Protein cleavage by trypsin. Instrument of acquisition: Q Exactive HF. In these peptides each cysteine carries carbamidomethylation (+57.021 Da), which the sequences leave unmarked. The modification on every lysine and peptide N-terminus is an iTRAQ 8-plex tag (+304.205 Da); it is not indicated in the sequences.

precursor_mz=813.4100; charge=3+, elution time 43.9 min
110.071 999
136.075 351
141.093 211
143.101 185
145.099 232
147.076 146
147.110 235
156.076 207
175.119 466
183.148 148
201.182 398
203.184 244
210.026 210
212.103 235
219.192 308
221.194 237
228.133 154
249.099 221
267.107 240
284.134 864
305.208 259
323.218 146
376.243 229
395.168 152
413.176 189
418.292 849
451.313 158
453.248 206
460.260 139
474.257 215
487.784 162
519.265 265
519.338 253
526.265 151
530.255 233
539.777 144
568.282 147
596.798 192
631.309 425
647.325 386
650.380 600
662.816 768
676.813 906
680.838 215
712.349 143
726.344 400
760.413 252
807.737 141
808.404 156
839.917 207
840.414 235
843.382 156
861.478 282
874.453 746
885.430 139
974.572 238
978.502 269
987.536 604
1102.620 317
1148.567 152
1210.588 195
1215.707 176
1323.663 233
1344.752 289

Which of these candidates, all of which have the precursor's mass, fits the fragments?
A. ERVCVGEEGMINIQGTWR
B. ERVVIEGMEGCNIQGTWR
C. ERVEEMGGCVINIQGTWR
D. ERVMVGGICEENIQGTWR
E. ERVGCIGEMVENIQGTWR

Best fit: C
Counting the matched b and y ions gives 8 for A, 6 for B, 14 for C, 6 for D and 6 for E.

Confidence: secure
Peaks accounted for:
y1: 175.119
y4: 519.265
y5: 647.325
y6: 760.413
y7: 874.453
y8: 987.536
y12^2+: 680.838
b5^2+: 474.257
b6^2+: 539.777
b7^2+: 568.282
b8^2+: 596.798
b9^2+: 676.813
b10^2+: 726.344
b12^2+: 839.917
precursor-17^3+: 807.737
b12^2+ 13C: 840.414